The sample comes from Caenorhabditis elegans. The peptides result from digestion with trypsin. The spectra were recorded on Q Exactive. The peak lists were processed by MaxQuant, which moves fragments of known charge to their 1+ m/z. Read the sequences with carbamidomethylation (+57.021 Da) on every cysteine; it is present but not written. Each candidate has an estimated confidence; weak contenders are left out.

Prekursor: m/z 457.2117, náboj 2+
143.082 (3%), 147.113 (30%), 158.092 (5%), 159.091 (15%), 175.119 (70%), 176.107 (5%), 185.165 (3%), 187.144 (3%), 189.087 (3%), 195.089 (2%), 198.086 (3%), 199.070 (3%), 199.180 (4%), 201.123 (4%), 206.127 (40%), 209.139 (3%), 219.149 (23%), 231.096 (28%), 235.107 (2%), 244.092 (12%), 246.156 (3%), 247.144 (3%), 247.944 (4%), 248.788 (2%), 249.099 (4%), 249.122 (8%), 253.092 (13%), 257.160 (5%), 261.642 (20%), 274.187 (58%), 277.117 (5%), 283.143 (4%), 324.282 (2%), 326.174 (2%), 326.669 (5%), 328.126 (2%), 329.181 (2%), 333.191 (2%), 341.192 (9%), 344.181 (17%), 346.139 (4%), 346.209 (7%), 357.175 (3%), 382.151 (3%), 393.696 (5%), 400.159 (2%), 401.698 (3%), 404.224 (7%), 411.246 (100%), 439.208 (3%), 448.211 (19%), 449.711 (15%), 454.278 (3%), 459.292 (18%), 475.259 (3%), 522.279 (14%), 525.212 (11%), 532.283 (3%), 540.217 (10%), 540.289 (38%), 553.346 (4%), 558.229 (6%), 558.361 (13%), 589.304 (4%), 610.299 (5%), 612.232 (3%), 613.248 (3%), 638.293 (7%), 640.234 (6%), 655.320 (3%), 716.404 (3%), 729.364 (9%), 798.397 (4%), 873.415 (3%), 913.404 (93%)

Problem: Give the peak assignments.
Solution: y1 +R (175.12); y2 +V (274.19); y3 +H (411.25); y4 +E (540.29); y5 2+ +F (344.18); y6 2+ +D (401.70); b5 (640.23); y1-NH3 (158.09); y2-NH3 (257.16); y4-H2O (522.28); y4-H2O 2+ (261.64); a2 (199.07); a3 (346.14); precursor-H2O 2+ (448.21); int(FE-CO) (249.12); int(FE) (277.12)

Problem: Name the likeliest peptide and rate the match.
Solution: [-17.0265]-QDFEHVR (prob. 99%)

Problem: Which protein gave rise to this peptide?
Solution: Tight junction protein ZO-1 (zoo-1, Q8I103), residues 405 to 411.

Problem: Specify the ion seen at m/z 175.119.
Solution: The peak at m/z 175.119 belongs to y1, i.e. the last residue (R), charge 1+.